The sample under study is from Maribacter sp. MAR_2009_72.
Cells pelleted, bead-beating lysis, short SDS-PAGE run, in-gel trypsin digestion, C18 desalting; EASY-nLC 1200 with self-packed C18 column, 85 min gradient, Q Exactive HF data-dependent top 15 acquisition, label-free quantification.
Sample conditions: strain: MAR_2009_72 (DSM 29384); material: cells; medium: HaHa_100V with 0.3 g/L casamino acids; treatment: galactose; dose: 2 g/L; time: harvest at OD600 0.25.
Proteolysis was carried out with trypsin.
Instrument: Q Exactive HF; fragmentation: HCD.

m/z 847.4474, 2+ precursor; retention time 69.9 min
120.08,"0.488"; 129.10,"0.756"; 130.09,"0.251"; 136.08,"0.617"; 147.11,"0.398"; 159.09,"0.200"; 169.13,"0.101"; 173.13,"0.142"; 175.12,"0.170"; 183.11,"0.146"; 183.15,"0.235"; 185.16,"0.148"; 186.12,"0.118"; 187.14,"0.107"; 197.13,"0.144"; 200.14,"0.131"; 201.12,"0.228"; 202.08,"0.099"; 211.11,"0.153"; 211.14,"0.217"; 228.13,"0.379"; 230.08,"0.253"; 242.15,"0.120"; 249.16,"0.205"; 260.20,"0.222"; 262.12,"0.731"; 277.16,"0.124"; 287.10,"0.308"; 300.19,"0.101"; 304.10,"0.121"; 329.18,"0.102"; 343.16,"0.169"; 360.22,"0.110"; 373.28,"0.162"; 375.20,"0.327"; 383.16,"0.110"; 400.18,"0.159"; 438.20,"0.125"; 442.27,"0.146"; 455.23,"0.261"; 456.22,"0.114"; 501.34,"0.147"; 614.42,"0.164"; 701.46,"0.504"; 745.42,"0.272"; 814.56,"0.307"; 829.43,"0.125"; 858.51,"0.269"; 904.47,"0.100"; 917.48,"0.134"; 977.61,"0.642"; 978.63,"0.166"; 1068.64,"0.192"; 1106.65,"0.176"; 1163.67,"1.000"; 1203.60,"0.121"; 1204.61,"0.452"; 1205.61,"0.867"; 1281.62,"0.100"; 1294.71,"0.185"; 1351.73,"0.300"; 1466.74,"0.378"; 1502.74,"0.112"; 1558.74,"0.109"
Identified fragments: y10 = 1163.67; y1-18 = 129.10; y8 = 977.61; Y immonium = 136.08; y6 = 701.46; y1 = 147.11; b2 = 228.13; y13 = 1466.74; int. NDG = 287.10; y12 = 1351.73; y1-17 = 130.09; y2 = 260.20; y11 = 1294.71; y9 = 1106.65; b3 = 343.16; y5 = 614.42; y3 = 373.28; b4 = 400.18; b2-17 = 211.11; y4 = 501.34; int. LSLQ = 442.27; a2 = 200.14; b4-17 = 383.16; int. SLQ = 329.18
Plausible peptides:
  INDGMGEYLSLQIIK (0.99)
Elemental formula: C75H124N18O24S
Monoisotopic mass: 1692.8757 Da
Precursor error: +2.7 ppm
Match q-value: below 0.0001
Source protein: UDP-N-acetyl-D-galactosamine dehydrogenase (SAMN05192545_1940, A0ABY0UIA9)
Neutral mass: 1692.880 Da
Stretches of unproven order: I1-N2, Y8-L9